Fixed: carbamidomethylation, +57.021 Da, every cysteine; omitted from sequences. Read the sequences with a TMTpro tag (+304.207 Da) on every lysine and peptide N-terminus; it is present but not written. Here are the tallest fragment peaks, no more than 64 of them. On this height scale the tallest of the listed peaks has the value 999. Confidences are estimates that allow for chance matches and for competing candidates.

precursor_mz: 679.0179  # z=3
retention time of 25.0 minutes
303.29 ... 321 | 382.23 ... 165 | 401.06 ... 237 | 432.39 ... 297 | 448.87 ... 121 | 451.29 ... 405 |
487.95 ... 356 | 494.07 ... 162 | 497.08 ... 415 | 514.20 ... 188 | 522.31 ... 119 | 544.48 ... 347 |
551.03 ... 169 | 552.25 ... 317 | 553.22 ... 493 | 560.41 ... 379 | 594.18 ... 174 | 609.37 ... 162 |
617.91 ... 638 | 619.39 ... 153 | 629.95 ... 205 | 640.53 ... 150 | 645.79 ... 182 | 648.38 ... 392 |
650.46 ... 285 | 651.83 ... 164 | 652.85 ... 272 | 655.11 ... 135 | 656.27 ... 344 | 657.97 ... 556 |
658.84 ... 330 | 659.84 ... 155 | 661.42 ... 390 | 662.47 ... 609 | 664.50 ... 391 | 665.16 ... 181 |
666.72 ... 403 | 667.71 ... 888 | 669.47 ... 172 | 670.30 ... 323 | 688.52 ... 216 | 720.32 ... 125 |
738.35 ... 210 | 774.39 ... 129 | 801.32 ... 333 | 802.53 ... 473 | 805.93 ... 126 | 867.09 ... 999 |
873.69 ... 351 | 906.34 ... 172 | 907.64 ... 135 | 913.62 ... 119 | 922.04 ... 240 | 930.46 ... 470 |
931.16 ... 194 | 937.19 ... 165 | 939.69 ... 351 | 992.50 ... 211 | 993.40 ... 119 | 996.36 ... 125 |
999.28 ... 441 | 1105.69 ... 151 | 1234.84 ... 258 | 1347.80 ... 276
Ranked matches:
- TQQTNDIELQQEQR | 99%
PTMs: only the fixed ones
Precursor error: +0.8 ppm
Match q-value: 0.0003
Protein: Beta-mannosidase (Manba, Q8K2I4)
Residues: 260-273
Precursor neutral mass: 2034.032 Da
Labelled peaks:
303.29 y(2)
432.39 y(3)
522.31 y(8)++
544.48 b(7)-H2O++
553.22 b(7)++
560.41 y(4)
617.91 b(8)++
662.47 b(3)
688.52 y(5)
738.35 b(10)++
801.32 y(6)
802.53 b(11)++
867.09 b(12)++
922.04 b(13)-H2O++
930.46 y(7)
931.16 b(13)++
992.50 b(6)
993.40 b(6) 13C
1105.69 b(7)
1234.84 b(8)
1347.80 b(9)

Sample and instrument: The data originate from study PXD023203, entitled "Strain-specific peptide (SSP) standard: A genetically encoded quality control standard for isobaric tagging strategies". Biological source: Mus musculus. Recorded for this sample: material: liver; mixed channels: liver from 8 mouse strains (129S1/SvImJ, A/J, C57BL/6J, CAST/EiJ, NOD/ShiLtJ, NZO/HlLtJ, PWK/PhJ, WSB/EiJ). The digest was prepared with trypsin. Precursors were fragmented using CID; instrument: Orbitrap Eclipse. The fragment scans are low resolution (about ±0.5 m/z).